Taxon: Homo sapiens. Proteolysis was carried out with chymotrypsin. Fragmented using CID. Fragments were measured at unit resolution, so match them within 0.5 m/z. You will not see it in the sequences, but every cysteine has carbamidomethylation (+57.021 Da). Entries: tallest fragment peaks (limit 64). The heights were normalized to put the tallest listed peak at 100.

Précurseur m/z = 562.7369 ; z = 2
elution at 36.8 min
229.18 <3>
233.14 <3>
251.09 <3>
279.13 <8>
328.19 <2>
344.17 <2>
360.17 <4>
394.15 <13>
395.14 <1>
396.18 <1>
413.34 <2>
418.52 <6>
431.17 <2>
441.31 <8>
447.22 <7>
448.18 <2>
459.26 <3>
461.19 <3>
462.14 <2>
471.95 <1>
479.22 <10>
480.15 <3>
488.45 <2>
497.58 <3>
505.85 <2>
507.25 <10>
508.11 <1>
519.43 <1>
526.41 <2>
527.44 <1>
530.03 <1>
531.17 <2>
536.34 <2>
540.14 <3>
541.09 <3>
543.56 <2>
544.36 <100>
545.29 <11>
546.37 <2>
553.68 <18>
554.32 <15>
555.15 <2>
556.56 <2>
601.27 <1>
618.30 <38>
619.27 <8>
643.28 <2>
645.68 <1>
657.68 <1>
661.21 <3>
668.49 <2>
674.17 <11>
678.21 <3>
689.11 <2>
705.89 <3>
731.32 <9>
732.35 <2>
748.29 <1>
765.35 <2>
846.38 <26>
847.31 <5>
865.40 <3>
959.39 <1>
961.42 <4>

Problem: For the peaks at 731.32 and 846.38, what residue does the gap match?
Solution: A difference of 115.06 is observed; it matches aspartate (D), residue mass 115.03.

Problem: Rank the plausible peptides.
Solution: YDDLGNSGHF
ID confidence: firm

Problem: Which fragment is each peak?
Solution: 251.09 = a2 | 279.13 = b2 | 360.17 = y3 | 394.15 = b3 | 395.14 = b3 iso1 | 447.22 = y4 | 448.18 = y4 iso1 | 479.22 = a4 | 507.25 = b4 | 508.11 = b4 iso1 | 536.34 = a5 | 553.68 = p-H2O^2 | 618.30 = y6 | 619.27 = y6 iso1 | 661.21 = b6-NH3 | 678.21 = b6 | 731.32 = y7 | 732.35 = y7 iso1 | 846.38 = y8 | 847.31 = y8 iso1 | 961.42 = y9

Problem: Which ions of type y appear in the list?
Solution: y3, y4, y6, y7, y8 and y9.

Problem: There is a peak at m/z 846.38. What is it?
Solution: It is y8 at m/z 846.38: the last 8 residues (DLGNSGHF), charge 1+.

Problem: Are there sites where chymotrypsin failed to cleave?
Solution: The chain stayed uncut after Y1 and L4, which makes 2.

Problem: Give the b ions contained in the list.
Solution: b2, b3, b4 and b6.